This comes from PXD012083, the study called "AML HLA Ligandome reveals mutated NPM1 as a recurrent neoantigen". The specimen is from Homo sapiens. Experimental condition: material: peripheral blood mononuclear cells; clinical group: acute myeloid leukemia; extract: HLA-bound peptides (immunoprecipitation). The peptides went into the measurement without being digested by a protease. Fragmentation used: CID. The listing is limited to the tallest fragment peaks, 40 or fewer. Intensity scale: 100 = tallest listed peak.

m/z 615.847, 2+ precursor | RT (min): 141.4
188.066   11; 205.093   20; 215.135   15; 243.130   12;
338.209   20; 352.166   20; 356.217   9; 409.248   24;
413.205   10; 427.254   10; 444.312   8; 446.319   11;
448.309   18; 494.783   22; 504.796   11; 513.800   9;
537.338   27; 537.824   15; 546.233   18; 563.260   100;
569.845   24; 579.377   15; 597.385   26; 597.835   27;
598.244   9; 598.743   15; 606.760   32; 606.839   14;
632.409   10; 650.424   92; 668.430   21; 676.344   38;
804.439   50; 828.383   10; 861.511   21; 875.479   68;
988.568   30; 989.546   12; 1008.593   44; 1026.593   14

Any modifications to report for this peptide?
None to report.

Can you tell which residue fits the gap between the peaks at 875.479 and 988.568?
Between the peaks lies a gap of 113.089, matching leucine or isoleucine (L/I), for which the residue mass is 113.084.

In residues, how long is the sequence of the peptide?
It contains 10 residues.

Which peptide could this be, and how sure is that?
1) ELIAKIPNFW (very high, 99%)

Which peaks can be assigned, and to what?
y4 = 563.260; b6-H2O = 650.424; y7 = 875.479; y6 = 804.439; b9-H2O = 1008.593; y5 = 676.344; y8 = 988.568; b5-H2O = 537.338; b4-H2O = 409.248; y8++ = 494.783; b8-H2O = 861.511; b6 = 668.430; y1 = 205.093; b3-H2O = 338.209; y2 = 352.166; y4-NH3 = 546.233; a2 = 215.135; parent-H2O++ = 606.839; b9 = 1026.593; b2 = 243.130; b9-H2O++ = 504.796; b4 = 427.254; b9++ = 513.800; b3 = 356.217

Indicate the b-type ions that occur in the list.
b2, b3, b4, b6 and b9.

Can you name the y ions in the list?
y1, y2, y4, y5, y6, y7 and y8.

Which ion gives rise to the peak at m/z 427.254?
The peak at m/z 427.254 belongs to b4, i.e. the first 4 residues (ELIA), charge 1+.

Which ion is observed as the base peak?
At m/z 563.260 the ion is y4, which denotes the last 4 residues (PNFW), charge 1+.